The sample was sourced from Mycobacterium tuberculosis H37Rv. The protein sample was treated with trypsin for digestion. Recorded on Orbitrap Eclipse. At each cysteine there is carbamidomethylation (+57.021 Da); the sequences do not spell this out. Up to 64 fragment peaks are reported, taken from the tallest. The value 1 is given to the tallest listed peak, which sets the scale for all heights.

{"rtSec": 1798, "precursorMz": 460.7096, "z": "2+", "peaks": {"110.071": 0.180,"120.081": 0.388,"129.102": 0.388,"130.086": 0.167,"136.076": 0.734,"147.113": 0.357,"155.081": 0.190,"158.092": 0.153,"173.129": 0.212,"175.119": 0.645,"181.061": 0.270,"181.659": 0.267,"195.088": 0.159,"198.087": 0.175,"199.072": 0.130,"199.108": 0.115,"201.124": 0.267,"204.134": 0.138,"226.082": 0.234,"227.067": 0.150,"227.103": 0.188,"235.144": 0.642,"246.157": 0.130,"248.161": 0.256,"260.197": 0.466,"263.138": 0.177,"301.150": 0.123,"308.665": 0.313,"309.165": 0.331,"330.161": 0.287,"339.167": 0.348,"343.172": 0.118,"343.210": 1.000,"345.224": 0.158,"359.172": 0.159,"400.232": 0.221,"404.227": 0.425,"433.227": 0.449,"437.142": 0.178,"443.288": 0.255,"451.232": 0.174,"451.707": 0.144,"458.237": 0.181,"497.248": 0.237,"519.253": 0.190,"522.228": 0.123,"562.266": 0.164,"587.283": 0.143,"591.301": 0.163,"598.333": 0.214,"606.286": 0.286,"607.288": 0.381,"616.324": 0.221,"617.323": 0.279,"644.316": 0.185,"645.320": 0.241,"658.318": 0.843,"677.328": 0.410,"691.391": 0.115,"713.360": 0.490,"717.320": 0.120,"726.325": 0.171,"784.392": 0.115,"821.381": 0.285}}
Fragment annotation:
147.113  y1
204.134  y2
451.232  y4
677.328  y6
339.167  y6++
129.102  y1-H2O
130.086  y1-NH3
562.266  y5-H2O
330.161  y6-H2O++
226.082  b2-H2O
227.067  b2-NH3
451.707  precursor-H2O++
Match: QDPEGW(kyn)GK
Confidence: 40%